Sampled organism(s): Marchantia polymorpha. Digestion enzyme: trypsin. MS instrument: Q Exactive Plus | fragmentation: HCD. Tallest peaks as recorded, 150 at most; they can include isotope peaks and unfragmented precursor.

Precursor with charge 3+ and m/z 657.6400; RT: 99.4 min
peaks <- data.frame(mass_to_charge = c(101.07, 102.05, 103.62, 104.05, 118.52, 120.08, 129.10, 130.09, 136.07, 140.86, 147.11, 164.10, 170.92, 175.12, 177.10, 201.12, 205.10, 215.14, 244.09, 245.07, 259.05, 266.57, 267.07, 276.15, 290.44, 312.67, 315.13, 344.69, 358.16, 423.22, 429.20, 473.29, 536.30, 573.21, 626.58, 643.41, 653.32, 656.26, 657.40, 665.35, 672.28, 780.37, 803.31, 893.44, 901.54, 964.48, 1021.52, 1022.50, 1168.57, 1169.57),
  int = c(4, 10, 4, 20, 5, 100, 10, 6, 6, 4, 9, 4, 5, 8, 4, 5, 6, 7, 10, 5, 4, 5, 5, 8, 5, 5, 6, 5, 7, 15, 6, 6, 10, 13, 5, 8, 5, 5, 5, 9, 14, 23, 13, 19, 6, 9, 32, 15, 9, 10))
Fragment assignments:
* 147.11 = y1 +K
* 276.15 = y2 +E
* 423.22 = y3 +F
* 536.30 = y4 +L
* 665.35 = y5 +E
* 780.37 = y6 +D
* 893.44 = y7 +L
* 964.48 = y8 +A
* 1021.52 = y9 +G
* 1168.57 = y10 +F
* 244.09 = b2 +NE
* 315.13 = b3 +A
* 573.21 = b5 +EE
* 672.28 = b6 +V
* 803.31 = b7 +M
* 129.10 = y1-H2O
* 130.09 = y1-NH3
* 177.10 = int(FG-CO)
* 205.10 = int(FG)
* 245.07 = int(DE)
* 358.16 = int(EEV)
* 429.20 = int(AEEV)
* 102.05 = immonium E
* 104.05 = immonium M
* 120.08 = immonium F
* 1169.57 = y10+i
Candidate sequences: {"NEAEEVMFGALDELFEK": "99%"}
PTMs: none; Chemical formula: C87H131N19O31S; Precursor mass error: +0.1 ppm; Matched intensity: 74%; Cleavages seen: 14 of 16; From protein: 3-ketoacyl-CoA synthase (Mp_1g06080, A0AAF6AM14)